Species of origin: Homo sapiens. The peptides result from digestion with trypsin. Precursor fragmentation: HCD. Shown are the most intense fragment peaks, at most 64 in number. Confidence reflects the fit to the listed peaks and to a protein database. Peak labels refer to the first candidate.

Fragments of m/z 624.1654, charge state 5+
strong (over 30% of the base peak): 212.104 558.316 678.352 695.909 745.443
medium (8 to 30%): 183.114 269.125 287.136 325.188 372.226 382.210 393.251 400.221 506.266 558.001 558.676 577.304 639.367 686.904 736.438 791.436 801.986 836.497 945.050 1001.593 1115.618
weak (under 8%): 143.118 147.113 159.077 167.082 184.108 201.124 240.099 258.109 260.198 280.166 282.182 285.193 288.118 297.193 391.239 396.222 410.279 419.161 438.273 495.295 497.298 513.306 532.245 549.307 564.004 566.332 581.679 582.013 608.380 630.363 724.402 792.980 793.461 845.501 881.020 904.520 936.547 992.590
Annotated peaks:
147.11,y(1) +K
260.20,y(2) +I
391.24,y(3) +M
506.27,y(4) +D
577.30,y(5) +A
678.35,y(6) +T
791.44,y(7) +I
396.22,y(7)(2+)
904.52,y(8) +L
1115.62,y(10) +PN
558.32,y(10)(2+)
258.11,b(2) +EQ
639.37,b(11)(2+)
695.91,b(12)(2+) +I
745.44,b(13)(2+) +V
497.30,b(13)(3+)
801.99,b(14)(2+) +I
845.50,b(15)(2+) +S
564.00,b(15)(3+)
881.02,b(16)(2+) +A
945.05,b(18)(2+) +AG
630.36,b(18)(3+)
1001.59,b(19)(2+) +I
549.31,y(10)-18(2+)
240.10,b(2)-18
686.90,b(12)-18(2+)
736.44,b(13)-18(2+)
792.98,b(14)-18(2+)
836.50,b(15)-18(2+)
992.59,b(19)-18(2+)
159.08,internal SA
183.11,internal IS-18
184.11,internal PN-28
201.12,internal IS
212.10,internal PN
287.14,internal SAAG
288.12,internal TAD
325.19,internal IPN
382.21,internal GIPN
419.16,internal TADM
438.27,internal IPNL
Peptide: EQLKKHTILADIVISAAGIPNLITADMIK
Confidence: very high, 99%
Mods: none | Molecular formula: C140H242N36O41S | Precursor error: +7.3 ppm | Intensity explained: 81% | Bonds covered: 17 of 28 | Protein's organism: Homo sapiens | Observed mass: 3115.791 Da | Residues the ladder does not order: E1-Q2, L3-D11, A17-G18, P20-N21